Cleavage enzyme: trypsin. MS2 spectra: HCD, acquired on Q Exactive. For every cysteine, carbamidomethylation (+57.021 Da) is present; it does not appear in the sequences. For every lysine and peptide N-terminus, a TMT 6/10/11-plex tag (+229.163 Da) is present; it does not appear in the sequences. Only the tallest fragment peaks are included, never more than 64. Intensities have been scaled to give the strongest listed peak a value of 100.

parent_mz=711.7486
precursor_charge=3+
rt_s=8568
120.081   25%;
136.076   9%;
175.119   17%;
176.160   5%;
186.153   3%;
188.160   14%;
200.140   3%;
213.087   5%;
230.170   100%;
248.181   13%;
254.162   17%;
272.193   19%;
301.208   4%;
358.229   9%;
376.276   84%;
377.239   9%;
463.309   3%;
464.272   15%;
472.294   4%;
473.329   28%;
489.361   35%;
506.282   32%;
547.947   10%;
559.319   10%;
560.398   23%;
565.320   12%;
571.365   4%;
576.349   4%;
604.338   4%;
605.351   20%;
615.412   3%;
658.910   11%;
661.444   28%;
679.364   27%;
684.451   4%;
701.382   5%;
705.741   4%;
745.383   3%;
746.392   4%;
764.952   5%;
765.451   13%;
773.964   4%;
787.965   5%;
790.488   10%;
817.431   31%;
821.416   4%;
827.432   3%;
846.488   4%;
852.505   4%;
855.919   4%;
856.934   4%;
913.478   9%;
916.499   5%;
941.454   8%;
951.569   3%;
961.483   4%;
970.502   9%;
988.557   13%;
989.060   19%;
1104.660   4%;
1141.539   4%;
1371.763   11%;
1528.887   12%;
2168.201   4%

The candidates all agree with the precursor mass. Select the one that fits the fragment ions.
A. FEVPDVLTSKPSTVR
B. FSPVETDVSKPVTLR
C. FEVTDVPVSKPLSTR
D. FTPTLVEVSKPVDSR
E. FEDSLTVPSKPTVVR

Result: A, FEVPDVLTSKPSTVR.

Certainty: near certain
Peak identities:
ion	m/z
imm(F)	120.081
y1	175.119
intact tag	230.170
b1	377.239
b2	506.282
y5	559.319
b3	605.351
y10++	658.910
p-H2O+++	705.741
y12++	764.952
b10++	787.965
b5	817.431
b6	916.499
y8	1104.660
y12	1528.887